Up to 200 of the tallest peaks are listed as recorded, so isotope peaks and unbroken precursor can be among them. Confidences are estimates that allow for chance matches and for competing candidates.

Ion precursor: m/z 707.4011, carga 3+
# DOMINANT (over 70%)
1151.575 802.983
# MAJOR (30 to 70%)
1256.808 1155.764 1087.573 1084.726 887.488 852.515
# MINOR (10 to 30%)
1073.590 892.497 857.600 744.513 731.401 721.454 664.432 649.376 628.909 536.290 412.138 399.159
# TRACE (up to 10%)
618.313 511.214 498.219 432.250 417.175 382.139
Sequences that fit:
1. SNNTVYNATAGGIISKILRK [very likely]
Elemental formula: C92H158N28O29
Calculated monoisotopic mass: 2119.1750 Da
Mass error: +3.1 ppm
Explained intensity: 53%
Bonds covered: 9 of 19
Fragment assignments: y15++ (802.98), y10 (1084.73), y16++ (852.52), y12 (1256.81), y11 (1155.76), y14++ (721.45), y13++ (664.43), y12++ (628.91), y7 (857.60), y6 (744.51), b4 (417.18)

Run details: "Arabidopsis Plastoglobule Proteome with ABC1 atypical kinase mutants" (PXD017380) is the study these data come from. Sample from Arabidopsis thaliana. Experimental condition: strain: Col-0; time: 2.5 weeks growth; medium: soil, 16 hour photoperiod. enzyme=trypsin. The mass spectrometer was Q Exactive.